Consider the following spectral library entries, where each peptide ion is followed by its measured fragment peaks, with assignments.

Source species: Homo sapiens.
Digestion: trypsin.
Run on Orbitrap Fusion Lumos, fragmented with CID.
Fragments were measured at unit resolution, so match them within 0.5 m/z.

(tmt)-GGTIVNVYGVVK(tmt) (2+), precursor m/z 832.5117
* m/z 376.28 (76) [y1]
* m/z 377.24 (21) [y1+i]
* m/z 445.29 (32) [b3]
* m/z 446.38 (13) [b3+i]
* m/z 475.36 (43) [y2]
* m/z 476.38 (18) [y2+i]
* m/z 530.49 (17)
* m/z 546.37 (14)
* m/z 558.36 (71) [b4]
* m/z 559.45 (32) [b4+i]
* m/z 574.46 (13) [y3]
* m/z 576.39 (13)
* m/z 631.44 (69) [y4]
* m/z 632.47 (32) [y4+i]
* m/z 657.49 (62) [b5]
* m/z 658.39 (34) [b5+i]
* m/z 701.12 (17)
* m/z 718.92 (11)
* m/z 751.68 (15)
* m/z 754.63 (14)
* m/z 771.53 (68) [b6]
* m/z 772.50 (50)
* m/z 794.62 (71) [y5]
* m/z 795.61 (71)
* m/z 801.09 (17)
* m/z 809.06 (13)
* m/z 810.33 (13)
* m/z 811.12 (26)
* m/z 811.90 (17)
* m/z 815.12 (13)
* m/z 821.29 (16)
* m/z 824.36 (100)
* m/z 870.57 (65) [b7]
* m/z 871.61 (65)
* m/z 893.73 (14) [y6]
* m/z 894.60 (27)
* m/z 913.78 (15)
* m/z 950.53 (16)
* m/z 958.65 (11)
* m/z 965.07 (17)
* m/z 1007.72 (61) [y7]
* m/z 1008.75 (75)
* m/z 1033.68 (20) [b8]
* m/z 1034.67 (57)
* m/z 1061.74 (11)
* m/z 1090.75 (14) [b9]
* m/z 1091.68 (30)
* m/z 1106.68 (38) [y8]
* m/z 1107.77 (61)
* m/z 1161.78 (12)
* m/z 1189.80 (21) [b10]
* m/z 1190.78 (64)
* m/z 1220.83 (23)
* m/z 1288.83 (11) [b11]
* m/z 1289.83 (77)
* m/z 1336.78 (15)
* m/z 1378.86 (14)
* m/z 1419.83 (21)
* m/z 1435.90 (32)
* m/z 1506.99 (57)
* m/z 1507.91 (51)
* m/z 1508.85 (23)
* m/z 1509.94 (49)
* m/z 1511.01 (42)
Assignment confidence: 99%

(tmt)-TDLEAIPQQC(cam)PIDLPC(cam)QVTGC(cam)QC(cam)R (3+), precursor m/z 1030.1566
* m/z 463.21 (3) [y3]
* m/z 486.17 (1)
* m/z 514.23 (2)
* m/z 633.49 (20) [y10^2]
* m/z 680.33 (9) [y5]
* m/z 681.43 (3) [y5+i]
* m/z 688.42 (3) [b4]
* m/z 689.79 (3) [y11^2]
* m/z 690.47 (2)
* m/z 693.62 (4)
* m/z 724.43 (3)
* m/z 747.85 (2)
* m/z 759.43 (7) [b5]
* m/z 760.42 (2) [b5+i]
* m/z 781.37 (14) [y6]
* m/z 782.33 (4) [y6+i]
* m/z 839.46 (12)
* m/z 840.42 (6)
* m/z 844.15 (2)
* m/z 852.72 (15) [y14^2]
* m/z 871.57 (3)
* m/z 872.61 (98) [b6]
* m/z 873.59 (38) [b6+i]
* m/z 874.51 (2)
* m/z 880.53 (5) [y7]
* m/z 912.46 (2)
* m/z 923.58 (2)
* m/z 924.66 (2)
* m/z 932.81 (11) [y15^2]
* m/z 952.53 (7)
* m/z 953.55 (4)
* m/z 996.78 (4) [y16^2]
* m/z 1008.50 (3) [y8]
* m/z 1097.70 (3) [b8]
* m/z 1100.69 (6)
* m/z 1109.04 (28) [y18^2]
* m/z 1109.65 (100)
* m/z 1155.08 (12) [b18^2]
* m/z 1165.91 (3)
* m/z 1201.49 (2)
* m/z 1225.68 (7) [b9]
* m/z 1226.74 (6) [b9+i]
* m/z 1265.61 (30) [y10]
* m/z 1266.60 (20) [y10+i]
* m/z 1267.56 (3)
* m/z 1378.60 (5) [y11]
* m/z 1379.74 (4)
* m/z 1385.80 (11) [b10]
* m/z 1386.80 (7) [b10+i]
* m/z 1422.68 (2)
* m/z 1436.68 (2)
* m/z 1437.76 (3)
* m/z 1493.72 (3) [y12]
* m/z 1494.68 (4) [y12+i]
* m/z 1537.75 (3)
* m/z 1538.78 (3)
* m/z 1595.82 (3) [b12]
* m/z 1596.87 (4) [b12+i]
* m/z 1703.80 (3) [y14]
* m/z 1704.86 (4) [y14+i]
* m/z 1710.93 (2) [b13]
* m/z 1711.95 (3)
* m/z 1824.04 (5) [b14]
* m/z 1825.02 (9)
Assignment confidence: 99%

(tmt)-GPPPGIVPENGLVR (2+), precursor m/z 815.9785
* m/z 230.16 (4)
* m/z 259.21 (5) [a1]
* m/z 287.24 (27) [b1]
* m/z 339.29 (3)
* m/z 384.33 (16) [b2]
* m/z 398.20 (3)
* m/z 444.37 (4) [y4]
* m/z 453.35 (7) [a3]
* m/z 464.25 (4)
* m/z 483.32 (5)
* m/z 494.35 (3)
* m/z 541.37 (6) [y5-NH3]
* m/z 558.40 (53) [y5]
* m/z 559.09 (4)
* m/z 561.39 (8) [b4-NH3]
* m/z 575.87 (13) [y11^2]
* m/z 590.68 (3)
* m/z 593.35 (4)
* m/z 610.46 (4)
* m/z 622.93 (11)
* m/z 624.45 (75) [y12^2]
* m/z 635.42 (13) [b5]
* m/z 673.00 (95) [y13^2]
* m/z 720.56 (21) [a6]
* m/z 724.46 (4)
* m/z 748.60 (54) [b6]
* m/z 750.45 (3)
* m/z 767.49 (10) [y7-NH3]
* m/z 780.36 (61)
* m/z 784.44 (92) [y7]
* m/z 785.46 (5) [y7+i]
* m/z 793.16 (3)
* m/z 794.94 (10)
* m/z 798.11 (4)
* m/z 804.11 (4)
* m/z 807.28 (24) [precursor-H2O^2]
* m/z 819.63 (6) [a7]
* m/z 847.66 (100) [b7]
* m/z 883.59 (40) [y8]
* m/z 884.54 (3) [y8+i]
* m/z 996.64 (9) [y9]
* m/z 1045.71 (4) [a9]
* m/z 1053.72 (14) [y10]
* m/z 1073.75 (48) [b9]
* m/z 1150.76 (69) [y11]
* m/z 1151.77 (3) [y11+i]
* m/z 1187.76 (5) [b10]
* m/z 1244.81 (4) [b11]
* m/z 1247.82 (65) [y12]
* m/z 1248.87 (3) [y12+i]
* m/z 1344.89 (76) [y13]
* m/z 1345.90 (5) [y13+i]
* m/z 1357.85 (10) [b12]
* m/z 1401.90 (39)
* m/z 1402.88 (3)
* m/z 1455.89 (4)
* m/z 1456.92 (23) [b13]
* m/z 1458.01 (3) [b13+i]
* m/z 1458.92 (4)
* m/z 1472.90 (26)
* m/z 1473.89 (29)
* m/z 1474.96 (13)
* m/z 1475.92 (21)
* m/z 1476.87 (18)
Assignment confidence: 99%

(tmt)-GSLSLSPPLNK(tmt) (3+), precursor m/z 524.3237
* m/z 376.35 (2)
* m/z 379.06 (3)
* m/z 387.96 (3) [b6^2]
* m/z 390.63 (1)
* m/z 391.31 (2)
* m/z 399.59 (100) [y5^2]
* m/z 418.59 (1)
* m/z 427.56 (4)
* m/z 429.78 (2)
* m/z 436.51 (2)
* m/z 443.10 (7) [y6^2]
* m/z 458.33 (1)
* m/z 485.17 (2)
* m/z 490.41 (3) [y2]
* m/z 491.32 (1) [y2+i]
* m/z 506.68 (1)
* m/z 508.24 (1)
* m/z 512.76 (14)
* m/z 515.85 (2)
* m/z 518.72 (4)
* m/z 541.73 (2)
* m/z 598.79 (1)
* m/z 684.24 (1)
* m/z 687.52 (3) [b5]
* m/z 688.54 (2)
* m/z 700.54 (4) [y4]
* m/z 701.53 (4)
* m/z 756.55 (1)
* m/z 757.48 (1)
* m/z 774.50 (24) [b6]
* m/z 775.49 (24)
* m/z 776.47 (2)
* m/z 797.56 (1)
* m/z 798.58 (2)
Assignment confidence: 99%

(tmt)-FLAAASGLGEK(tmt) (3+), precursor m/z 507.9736
* m/z 288.22 (7)
* m/z 289.22 (2)
* m/z 315.20 (2)
* m/z 338.22 (3) [y4^2]
* m/z 352.24 (2) [b5^2]
* m/z 357.40 (1)
* m/z 366.77 (4) [y5^2]
* m/z 376.32 (27) [y1]
* m/z 377.39 (1) [y1+i]
* m/z 386.49 (3)
* m/z 390.08 (5)
* m/z 395.71 (2) [b6^2]
* m/z 410.26 (2) [y6^2]
* m/z 415.31 (24) [b7-H2O^2]
* m/z 424.31 (16) [b7^2]
* m/z 427.70 (1)
* m/z 439.56 (4)
* m/z 444.20 (1)
* m/z 457.43 (2)
* m/z 466.86 (2)
* m/z 471.88 (3)
* m/z 480.03 (2)
* m/z 480.87 (100) [b8^2]
* m/z 487.31 (9) [y2-H2O]
* m/z 490.19 (8)
* m/z 495.33 (2)
* m/z 496.07 (5)
* m/z 499.14 (1)
* m/z 500.35 (3) [b9-H2O^2]
* m/z 502.08 (11) [precursor-H2O^3]
* m/z 528.21 (1)
* m/z 544.36 (5)
* m/z 545.24 (1)
* m/z 560.00 (1)
* m/z 561.36 (5) [b3]
* m/z 562.38 (69) [y3]
* m/z 563.39 (5) [y3+i]
* m/z 564.87 (3)
* m/z 573.83 (23) [b10^2 or y10^2]
* m/z 574.45 (3)
* m/z 609.16 (2)
* m/z 617.78 (17)
* m/z 632.40 (4) [b4]
* m/z 644.39 (1)
* m/z 645.49 (1)
* m/z 675.46 (2) [y4]
* m/z 703.44 (6) [b5]
* m/z 732.49 (1) [y5]
* m/z 744.51 (1)
* m/z 772.55 (1)
* m/z 790.56 (4) [b6]
* m/z 829.49 (1)
* m/z 847.55 (27) [b7]
* m/z 848.51 (3) [b7+i]
Assignment confidence: 99%